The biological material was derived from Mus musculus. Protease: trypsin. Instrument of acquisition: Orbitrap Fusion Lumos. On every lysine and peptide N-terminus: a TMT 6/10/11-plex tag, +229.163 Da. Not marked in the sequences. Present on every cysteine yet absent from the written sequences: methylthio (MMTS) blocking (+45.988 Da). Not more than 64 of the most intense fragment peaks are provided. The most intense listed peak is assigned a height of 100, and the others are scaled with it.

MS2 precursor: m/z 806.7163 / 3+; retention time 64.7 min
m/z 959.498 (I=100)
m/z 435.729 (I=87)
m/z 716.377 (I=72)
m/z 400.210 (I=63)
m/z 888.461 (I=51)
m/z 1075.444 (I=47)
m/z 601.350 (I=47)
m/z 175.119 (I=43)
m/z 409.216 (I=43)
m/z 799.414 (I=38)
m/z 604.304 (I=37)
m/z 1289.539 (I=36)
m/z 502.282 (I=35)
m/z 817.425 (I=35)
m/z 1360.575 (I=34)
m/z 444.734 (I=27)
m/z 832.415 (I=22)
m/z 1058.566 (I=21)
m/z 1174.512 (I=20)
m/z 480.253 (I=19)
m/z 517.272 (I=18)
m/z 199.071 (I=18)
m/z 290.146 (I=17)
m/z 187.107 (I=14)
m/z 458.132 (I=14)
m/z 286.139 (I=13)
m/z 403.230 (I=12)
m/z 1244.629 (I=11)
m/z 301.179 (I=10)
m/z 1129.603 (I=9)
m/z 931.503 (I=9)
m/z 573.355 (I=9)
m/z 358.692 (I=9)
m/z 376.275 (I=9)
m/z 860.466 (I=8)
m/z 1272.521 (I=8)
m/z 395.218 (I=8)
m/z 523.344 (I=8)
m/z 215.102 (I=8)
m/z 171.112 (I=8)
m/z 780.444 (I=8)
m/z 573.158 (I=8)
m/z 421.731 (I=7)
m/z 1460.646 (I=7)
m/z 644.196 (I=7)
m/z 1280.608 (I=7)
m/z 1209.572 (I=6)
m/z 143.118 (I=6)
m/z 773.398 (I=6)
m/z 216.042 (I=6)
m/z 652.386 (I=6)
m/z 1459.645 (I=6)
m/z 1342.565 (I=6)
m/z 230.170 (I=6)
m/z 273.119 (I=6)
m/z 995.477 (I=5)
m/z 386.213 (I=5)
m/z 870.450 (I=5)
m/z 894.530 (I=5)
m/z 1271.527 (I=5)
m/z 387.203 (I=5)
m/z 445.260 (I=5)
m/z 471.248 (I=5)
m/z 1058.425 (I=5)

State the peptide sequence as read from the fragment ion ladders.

The precursor ion (m/z 806.7163, charge 3+) has a neutral mass of 2417.127 Da.

Series: y; read from: C-terminus; start: water plus a proton (19.018):
y1 175.119: +156.101 = R
y2 290.146: +115.027 = D
y3 403.230: +113.084 = L/I
y4 517.272: +114.042 = N
y5 604.304: +87.032 = S
y7 832.415: +228.111 = perhaps D + L/I, or E + V, or M + P (order unknown)
y8 1075.444: +243.029 = Y(+79.97)
y9 1174.512: +99.068 = V
y10 1289.539: +115.027 = D
y11 1360.575: +71.036 = A
y12 1459.645: +99.070 = V
Remaining mass between the last y ion and MH+: 958.49 = a gap (residues unknown)

b ions, from the N-terminus, starting at a proton (1.007):
b ion 445.260: +444.253 = perhaps N + T, or Q + S, after taking off the terminal +229.16 (order unknown)
b ion 502.282: +57.022 = G
b ion 601.350: +99.068 = V
b ion 716.377: +115.027 = D
b ion 817.425: +101.048 = T
b ion 888.461: +71.036 = A
b ion 959.498: +71.037 = A
b ion 1058.566: +99.068 = V
b ion 1129.603: +71.037 = A
b ion 1244.629: +115.026 = D

Sequence with mass gaps: <gap 444.253>GVDTAAVADVY(+79.97)<gap 228.111>SNLDR. I and L are not distinguished.

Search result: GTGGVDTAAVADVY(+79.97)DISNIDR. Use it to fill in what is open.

(+229.16)-GTG accounts for the 444.253 gap (calc. 444.254).
DI accounts for the 228.111 gap (calc. 228.111).
Its calculated mass is 2417.131 Da, and the precursor gives 2417.127.

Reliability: very high
Annotated peaks:
- b9, 959.498
- b6, 716.377
- b8, 888.461
- y8, 1075.444
- b5, 601.350
- y1, 175.119
- b7-H2O, 799.414
- y5, 604.304
- y10, 1289.539
- b4, 502.282
- b7, 817.425
- y11, 1360.575
- y7, 832.415
- b10, 1058.566
- y9, 1174.512
- y4, 517.272
- y2, 290.146
- internal VD-CO, 187.107
- internal DVY(+79.97), 458.132
- internal VAD, 286.139
- y3, 403.230
- b12, 1244.629
- b11, 1129.603
- a9, 931.503
- a5, 573.355
- a8, 860.466
- y10-NH3, 1272.521
- internal VD, 215.102
- internal AV, 171.112
- internal DVY(+79.97)D, 573.158
- y12 isotope, 1460.646
- precursor 2+, 1209.572
- internal AV-CO, 143.118
- imm(Y(ph)), 216.042
- y12, 1459.645
- y11-H2O, 1342.565
- tag ion, 230.170
- y2-NH3, 273.119
- b8-H2O, 870.450
- y10-H2O, 1271.527
- b3, 445.260
- y8-NH3, 1058.425